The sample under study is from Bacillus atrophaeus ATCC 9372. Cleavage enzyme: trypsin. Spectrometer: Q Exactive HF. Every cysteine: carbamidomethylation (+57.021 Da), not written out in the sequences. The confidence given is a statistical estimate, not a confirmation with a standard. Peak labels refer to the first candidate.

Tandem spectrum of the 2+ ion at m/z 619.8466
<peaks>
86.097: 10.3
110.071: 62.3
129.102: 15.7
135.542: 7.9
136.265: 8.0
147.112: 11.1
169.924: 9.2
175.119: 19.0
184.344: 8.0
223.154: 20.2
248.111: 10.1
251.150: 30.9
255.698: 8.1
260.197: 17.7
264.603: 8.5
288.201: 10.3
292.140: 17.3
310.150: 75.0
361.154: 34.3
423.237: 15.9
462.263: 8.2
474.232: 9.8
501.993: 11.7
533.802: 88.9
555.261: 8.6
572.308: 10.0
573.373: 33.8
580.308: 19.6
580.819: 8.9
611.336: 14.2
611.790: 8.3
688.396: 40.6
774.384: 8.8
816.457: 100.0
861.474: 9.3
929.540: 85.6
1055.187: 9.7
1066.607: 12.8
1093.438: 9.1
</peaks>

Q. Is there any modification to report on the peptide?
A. No, none to report.

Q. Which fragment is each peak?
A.
| m/z | ion |
|---|---|
| 175.12 | y1 +R |
| 288.20 | y2 +L |
| 573.37 | y5 +TAI |
| 688.40 | y6 +D |
| 816.46 | y7 +Q |
| 929.54 | y8 +L |
| 1066.61 | y9 +H |
| 533.80 | y9(2+) |
| 310.15 | b3 +ATH |
| 423.24 | b4 +L |
| 292.14 | b3-H2O |
| 611.34 | prec-NH3(2+) |
| 223.15 | int HL-CO |
| 251.15 | int HL |
| 86.10 | imm. L/I |
| 110.07 | imm. H |

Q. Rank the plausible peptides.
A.
  ATHLQDTAILR | 0.99

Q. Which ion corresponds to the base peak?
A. m/z 816.457 is identified as y7, representing the last 7 residues (QDTAILR), charge 1+.

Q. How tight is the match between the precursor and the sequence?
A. theoretical_mz=619.8462; error=+0.6 ppm.